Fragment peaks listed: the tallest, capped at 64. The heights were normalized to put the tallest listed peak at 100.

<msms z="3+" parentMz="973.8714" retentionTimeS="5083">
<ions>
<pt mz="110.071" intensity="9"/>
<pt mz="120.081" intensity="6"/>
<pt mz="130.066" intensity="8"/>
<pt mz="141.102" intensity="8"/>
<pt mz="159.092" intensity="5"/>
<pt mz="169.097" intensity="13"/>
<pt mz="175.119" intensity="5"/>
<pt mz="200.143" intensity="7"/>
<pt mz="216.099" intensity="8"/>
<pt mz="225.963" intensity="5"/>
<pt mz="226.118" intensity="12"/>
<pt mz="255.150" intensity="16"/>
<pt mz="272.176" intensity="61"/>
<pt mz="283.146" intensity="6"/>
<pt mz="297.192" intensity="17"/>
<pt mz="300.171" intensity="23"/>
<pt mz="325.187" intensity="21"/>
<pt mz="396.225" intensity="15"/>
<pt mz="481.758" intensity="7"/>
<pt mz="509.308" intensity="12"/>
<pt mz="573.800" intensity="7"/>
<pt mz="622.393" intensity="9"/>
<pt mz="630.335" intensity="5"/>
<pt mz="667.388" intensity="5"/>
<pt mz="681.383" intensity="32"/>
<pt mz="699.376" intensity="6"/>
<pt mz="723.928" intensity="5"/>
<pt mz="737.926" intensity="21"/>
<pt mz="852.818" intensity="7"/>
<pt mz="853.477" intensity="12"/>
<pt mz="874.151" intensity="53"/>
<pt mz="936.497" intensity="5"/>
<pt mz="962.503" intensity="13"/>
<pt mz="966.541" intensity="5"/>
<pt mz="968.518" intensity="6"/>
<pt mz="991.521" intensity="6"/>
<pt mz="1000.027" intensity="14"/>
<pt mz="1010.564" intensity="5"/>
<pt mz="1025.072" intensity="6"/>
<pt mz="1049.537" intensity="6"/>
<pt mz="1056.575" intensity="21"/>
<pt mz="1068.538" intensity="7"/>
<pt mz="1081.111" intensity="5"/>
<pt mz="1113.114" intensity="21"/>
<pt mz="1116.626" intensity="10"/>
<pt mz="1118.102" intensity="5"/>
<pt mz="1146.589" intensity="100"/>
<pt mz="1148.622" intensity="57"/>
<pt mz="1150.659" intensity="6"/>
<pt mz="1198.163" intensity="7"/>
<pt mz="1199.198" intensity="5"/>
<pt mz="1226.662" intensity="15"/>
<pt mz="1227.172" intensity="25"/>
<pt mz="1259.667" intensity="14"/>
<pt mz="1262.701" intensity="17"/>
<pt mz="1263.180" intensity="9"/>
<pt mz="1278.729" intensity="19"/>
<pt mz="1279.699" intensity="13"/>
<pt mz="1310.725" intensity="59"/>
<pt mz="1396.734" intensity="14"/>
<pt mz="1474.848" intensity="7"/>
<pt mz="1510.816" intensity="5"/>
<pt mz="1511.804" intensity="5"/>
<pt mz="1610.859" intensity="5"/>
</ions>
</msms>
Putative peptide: WLPAGVALLQM[+15.9949]ITIHLPSPVTAQQYR (confidence 99%)
Modifications: oxidation on M11 | Chemical formula: C135H215N35O35S | Calculated monoisotopic mass: 2918.5841 Da | Precursor mass error: +2.8 ppm | Explained intensity: 70% | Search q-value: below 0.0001 | Observed mass: 2918.592 Da
What each peak is: y10+ 1146.589, a2+ 272.176, y24++ 1310.725, y20++ 1148.622, y24+++ 874.151, y22++ isotope 1227.172, b2+ 300.171, y19++ 1113.114, internal PAGV 325.187, y18++ 1056.575, internal PAGVA 396.225, y22++ 1226.662, y17++ 1000.027, y12+ 1396.734, y11+ 1259.667, y8+ 962.503, internal PA 169.097, internal PAG 226.118, y15-H2O++ 853.477, internal PAGVAL 509.308, y20-CH4SO++ 1116.626, imm H 110.071, internal PA-CO 141.102, y21++ 1198.163, y10++ 573.800, y8++ 481.758, y17-NH3++ 991.521, y9+ 1049.537, imm W 159.092, y1+ 175.119, y14+ 1610.859, y19-CH4SO++ 1081.111, y11++ 630.335

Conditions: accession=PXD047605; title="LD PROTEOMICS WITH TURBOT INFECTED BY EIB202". The sample originates from Scophthalmus maximus. Experimental condition: material: liver lipid droplets; time: 48 hours post-injection; treatment: PBS injection (control). enzyme=trypsin. Spectra were acquired by HCD fragmentation; the instrument was Q Exactive HF.